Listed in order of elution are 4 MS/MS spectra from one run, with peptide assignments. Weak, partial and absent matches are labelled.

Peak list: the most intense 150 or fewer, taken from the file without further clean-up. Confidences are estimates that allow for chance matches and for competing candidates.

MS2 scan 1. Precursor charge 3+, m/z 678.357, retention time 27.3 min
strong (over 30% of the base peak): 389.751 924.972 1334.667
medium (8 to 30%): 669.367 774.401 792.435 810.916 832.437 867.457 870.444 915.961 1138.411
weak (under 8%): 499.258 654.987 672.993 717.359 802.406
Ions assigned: 792.435 y(6), 1334.667 y(12), 810.916 y(15)(2+) +ASK, 867.457 y(16)(2+) +L, 924.972 y(17)(2+) +D, 870.444 b(17)(2+), 802.406 y(15)-17(2+), 915.961 y(17)-18(2+)
ID: ALDLASKPEGTGTPTK[Carbamidomethyl]DFK
Assignment confidence: 0.35
Alternative assignments: anything else (confidence 0.65)

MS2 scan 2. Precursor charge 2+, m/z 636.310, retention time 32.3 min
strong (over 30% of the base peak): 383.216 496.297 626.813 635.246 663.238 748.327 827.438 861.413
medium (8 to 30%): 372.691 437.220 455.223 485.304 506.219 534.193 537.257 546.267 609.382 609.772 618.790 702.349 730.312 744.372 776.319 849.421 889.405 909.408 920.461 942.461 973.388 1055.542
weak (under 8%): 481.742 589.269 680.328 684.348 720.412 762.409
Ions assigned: 383.216 y(3) +HAR, 496.297 y(4) +I, 609.382 y(5) +L, 455.223 y(7)(2+) +FE[Cation:Al], 663.238 b(5), 776.319 b(6) +L, 889.405 b(7) +I, 744.372 y(6)-18, 372.691 y(6)-18(2+), 481.742 y(8)-18(2+), 546.267 y(9)-17(2+), 748.327 a(6), 861.413 a(7)
ID: YQAFELIHAR and an aluminium ion in place of three protons (+23.958 Da), position not fixed by the fragments
Assignment confidence: 0.25
Alternative assignments: anything else (confidence 0.75)

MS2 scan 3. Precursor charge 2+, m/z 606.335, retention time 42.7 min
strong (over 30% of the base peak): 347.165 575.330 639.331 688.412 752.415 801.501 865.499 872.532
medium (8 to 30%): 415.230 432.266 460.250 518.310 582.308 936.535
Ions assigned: 582.308 y(4), 639.331 y(5) +G, 752.415 y(6) +I, 865.499 y(7) +L, 936.535 y(8) +A, 460.250 b(5), 518.310 y(4)-64, 575.330 y(5)-64, 688.412 y(6)-64, 801.501 y(7)-64, 872.532 y(8)-64
ID: GAFALIGFM[Oxidation]LR
Assignment confidence: 0.99
Alternative assignments: none close

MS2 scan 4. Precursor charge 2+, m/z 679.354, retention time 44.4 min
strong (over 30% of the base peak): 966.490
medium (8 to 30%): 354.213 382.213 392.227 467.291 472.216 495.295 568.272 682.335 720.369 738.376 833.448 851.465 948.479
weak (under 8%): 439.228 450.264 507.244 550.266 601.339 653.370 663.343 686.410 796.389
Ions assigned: 507.244 y(4), 382.213 b(5), 495.295 b(6) +L, 738.376 b(9) +GEG, 851.465 b(10) +L, 966.490 b(11) +D, 663.343 b(8)-18, 720.369 b(9)-18, 833.448 b(10)-18, 948.479 b(11)-18, 354.213 a(5)
ID: IGGGPLGEGLDPLY
Assignment confidence: 0.85
Alternative assignments: anything else (confidence 0.15)

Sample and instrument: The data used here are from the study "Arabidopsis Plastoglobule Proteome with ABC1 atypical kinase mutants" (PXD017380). Sampled organism(s): Arabidopsis thaliana. Recorded for this sample: strain: Col-0; time: 2.5 weeks growth; medium: soil, 16 hour photoperiod. Protein cleavage by trypsin. The mass spectrometer was Q Exactive.